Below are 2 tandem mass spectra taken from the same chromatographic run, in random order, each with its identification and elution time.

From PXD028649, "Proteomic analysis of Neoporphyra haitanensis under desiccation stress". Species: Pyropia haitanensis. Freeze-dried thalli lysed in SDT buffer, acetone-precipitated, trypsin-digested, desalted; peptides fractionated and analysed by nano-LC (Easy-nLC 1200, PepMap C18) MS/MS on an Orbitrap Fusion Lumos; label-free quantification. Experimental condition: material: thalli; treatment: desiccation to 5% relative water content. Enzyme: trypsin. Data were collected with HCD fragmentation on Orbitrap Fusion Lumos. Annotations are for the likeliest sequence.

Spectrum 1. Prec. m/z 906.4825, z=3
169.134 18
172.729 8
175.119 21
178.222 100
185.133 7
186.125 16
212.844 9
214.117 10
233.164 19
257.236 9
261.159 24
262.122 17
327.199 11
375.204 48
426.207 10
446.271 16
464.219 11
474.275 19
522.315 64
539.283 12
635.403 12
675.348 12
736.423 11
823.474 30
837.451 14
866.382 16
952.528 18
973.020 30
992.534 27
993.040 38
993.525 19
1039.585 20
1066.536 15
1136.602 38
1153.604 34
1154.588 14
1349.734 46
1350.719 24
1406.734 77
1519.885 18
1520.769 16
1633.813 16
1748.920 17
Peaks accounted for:
y1	175.12
a2	233.16
b2	261.16
internal FN	262.12
b3	375.20
b4	474.28
y4	522.32
internal PVDNL	539.28
y5	635.40
y7	823.47
y8	952.53
y18 2+	973.02
b10-H2O	1066.54
y10	1153.60
y12	1349.73
b13-H2O	1350.72
y13	1406.73
y16	1748.92
Best candidate: IFNVLGEPVDNLGPVNSESTLPIHR, confident
tR = 51.9 min

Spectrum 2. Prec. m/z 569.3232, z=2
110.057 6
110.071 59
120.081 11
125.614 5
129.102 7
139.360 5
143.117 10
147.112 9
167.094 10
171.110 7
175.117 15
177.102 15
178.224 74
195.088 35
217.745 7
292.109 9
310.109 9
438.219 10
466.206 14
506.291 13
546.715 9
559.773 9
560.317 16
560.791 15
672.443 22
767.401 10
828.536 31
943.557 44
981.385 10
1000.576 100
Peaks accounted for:
imm. H	110.07
a2	167.09
y1	175.12
b2	195.09
b3-H2O	292.11
b3	310.11
b5	466.21
prec-H2O 2+	560.32
y6	672.44
y8	828.54
y9	943.56
y10	1000.58
Best candidate: HGN(deam)GVVLTLAR, confident
tR = 25.5 min